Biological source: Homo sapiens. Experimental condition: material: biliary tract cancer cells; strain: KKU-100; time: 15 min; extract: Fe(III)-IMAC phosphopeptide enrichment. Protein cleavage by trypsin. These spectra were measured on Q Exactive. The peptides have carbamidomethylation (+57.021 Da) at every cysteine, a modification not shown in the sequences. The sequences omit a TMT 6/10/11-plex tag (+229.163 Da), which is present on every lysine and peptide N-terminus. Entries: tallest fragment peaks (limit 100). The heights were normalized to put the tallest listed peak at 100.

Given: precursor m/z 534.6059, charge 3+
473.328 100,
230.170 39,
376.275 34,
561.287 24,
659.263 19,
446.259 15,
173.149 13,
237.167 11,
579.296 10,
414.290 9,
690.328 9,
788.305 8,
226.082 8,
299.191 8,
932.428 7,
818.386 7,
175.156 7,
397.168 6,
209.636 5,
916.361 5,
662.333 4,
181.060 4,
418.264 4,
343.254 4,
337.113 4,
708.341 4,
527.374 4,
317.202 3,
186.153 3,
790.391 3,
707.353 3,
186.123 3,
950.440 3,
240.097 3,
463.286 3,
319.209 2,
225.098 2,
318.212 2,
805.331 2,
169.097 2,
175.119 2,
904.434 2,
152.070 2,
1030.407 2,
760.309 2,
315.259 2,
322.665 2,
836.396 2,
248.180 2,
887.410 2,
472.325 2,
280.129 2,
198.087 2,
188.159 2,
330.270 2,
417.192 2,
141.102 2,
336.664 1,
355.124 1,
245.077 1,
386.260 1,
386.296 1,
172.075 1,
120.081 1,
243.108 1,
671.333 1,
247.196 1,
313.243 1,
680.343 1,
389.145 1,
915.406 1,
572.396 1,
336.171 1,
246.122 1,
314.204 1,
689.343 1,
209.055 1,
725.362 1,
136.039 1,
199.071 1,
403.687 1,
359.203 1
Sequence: S(ph)FDEQNVPK 0.99
PTMs: phosphorylation on S1 | Chemical formula: C62[13C]8H111N14[15N]2O24P | Mass error: +3.4 ppm | Cleavages seen: 7 of 8 | From protein: Supervillin (SVIL, O95425) | Neutral mass: 1600.796 Da | Order taken from the database: F2-D3
Annotation:
376.28: y1
473.33: y2
237.17: y2++
572.40: y3
397.17: b1
659.26: b3
788.31: b4
916.36: b5
1030.41: b6
446.26: b2-H3PO4
561.29: b3-H3PO4
690.33: b4-H3PO4
818.39: b5-H3PO4
932.43: b6-H3PO4
760.31: a4
243.11: internal QN
245.08: internal DE
120.08: imm(F)
230.17: intact tag